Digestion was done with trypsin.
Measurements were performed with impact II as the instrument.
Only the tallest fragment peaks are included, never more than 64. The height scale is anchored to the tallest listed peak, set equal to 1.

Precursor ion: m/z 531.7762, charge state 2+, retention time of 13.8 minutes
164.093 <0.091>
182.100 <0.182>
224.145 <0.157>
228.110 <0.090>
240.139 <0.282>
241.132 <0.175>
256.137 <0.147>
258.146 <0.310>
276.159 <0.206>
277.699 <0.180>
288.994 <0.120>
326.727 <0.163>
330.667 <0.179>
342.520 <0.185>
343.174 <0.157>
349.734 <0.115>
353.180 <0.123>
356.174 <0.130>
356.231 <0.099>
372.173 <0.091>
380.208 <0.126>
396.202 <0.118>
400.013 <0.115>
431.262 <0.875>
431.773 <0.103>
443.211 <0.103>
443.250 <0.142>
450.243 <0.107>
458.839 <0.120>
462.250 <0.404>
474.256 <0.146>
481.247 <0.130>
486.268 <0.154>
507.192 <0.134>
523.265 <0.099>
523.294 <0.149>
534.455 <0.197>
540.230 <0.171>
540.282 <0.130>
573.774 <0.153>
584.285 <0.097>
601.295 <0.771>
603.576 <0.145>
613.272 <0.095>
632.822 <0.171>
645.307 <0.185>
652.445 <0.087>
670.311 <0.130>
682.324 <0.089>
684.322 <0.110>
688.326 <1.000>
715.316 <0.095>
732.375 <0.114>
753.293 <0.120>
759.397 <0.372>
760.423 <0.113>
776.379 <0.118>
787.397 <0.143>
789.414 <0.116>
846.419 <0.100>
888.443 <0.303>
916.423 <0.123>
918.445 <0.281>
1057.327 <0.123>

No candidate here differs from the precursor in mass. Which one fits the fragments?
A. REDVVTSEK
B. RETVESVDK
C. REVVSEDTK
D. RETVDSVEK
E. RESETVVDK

RETVDSVEK, labeled D. Ion types: b and y; matched: 3 for A, 2 for B, 1 for C, 5 for D and 1 for E.

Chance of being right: 99%
Fragment annotation: y2-H2O = 258.146; y2 = 276.159; b4 = 486.268; precursor-NH3^2 = 523.265; b5 = 601.295; b6-H2O = 670.311; b6 = 688.326; a7 = 759.397; b7 = 787.397